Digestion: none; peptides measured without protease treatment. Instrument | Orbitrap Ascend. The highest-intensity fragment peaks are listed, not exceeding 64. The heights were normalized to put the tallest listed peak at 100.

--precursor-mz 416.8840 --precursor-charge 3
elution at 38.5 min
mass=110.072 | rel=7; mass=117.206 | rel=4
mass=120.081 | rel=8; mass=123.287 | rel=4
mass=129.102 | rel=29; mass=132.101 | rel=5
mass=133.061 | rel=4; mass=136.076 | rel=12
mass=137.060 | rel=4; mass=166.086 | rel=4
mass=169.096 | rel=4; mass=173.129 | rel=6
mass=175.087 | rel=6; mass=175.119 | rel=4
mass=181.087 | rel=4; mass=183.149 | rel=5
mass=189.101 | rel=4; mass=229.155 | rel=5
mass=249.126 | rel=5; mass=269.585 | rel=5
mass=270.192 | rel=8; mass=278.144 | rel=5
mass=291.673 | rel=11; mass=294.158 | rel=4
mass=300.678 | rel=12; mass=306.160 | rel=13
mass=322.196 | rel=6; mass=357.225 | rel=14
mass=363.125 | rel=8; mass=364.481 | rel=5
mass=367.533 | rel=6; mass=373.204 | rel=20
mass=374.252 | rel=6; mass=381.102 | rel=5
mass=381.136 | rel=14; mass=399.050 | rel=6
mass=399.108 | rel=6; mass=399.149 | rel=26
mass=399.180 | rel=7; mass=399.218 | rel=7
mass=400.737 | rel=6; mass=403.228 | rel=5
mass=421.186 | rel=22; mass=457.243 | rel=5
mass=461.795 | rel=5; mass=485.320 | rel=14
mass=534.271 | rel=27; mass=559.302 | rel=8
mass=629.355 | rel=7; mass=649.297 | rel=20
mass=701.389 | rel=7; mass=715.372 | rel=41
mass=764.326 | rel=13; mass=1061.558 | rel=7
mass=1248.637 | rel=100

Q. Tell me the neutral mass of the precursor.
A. Computed: 1247.630 Da. Method: (m/z − 1.00728) × 3.

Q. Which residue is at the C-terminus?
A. Methionine, symbol M.

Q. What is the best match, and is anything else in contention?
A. RLSKDDIDRM (99%)

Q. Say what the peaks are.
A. 306.160 = y2, 421.186 = y3, 534.271 = y4, 649.297 = y5, 764.326 = y6, 270.192 = b2, 357.225 = b3, 485.320 = b4, 300.678 = b5 2+, 715.372 = b6, 291.673 = b5-H2O 2+, 1248.637 = p

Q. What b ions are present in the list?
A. b2, b3, b4, b5 and b6.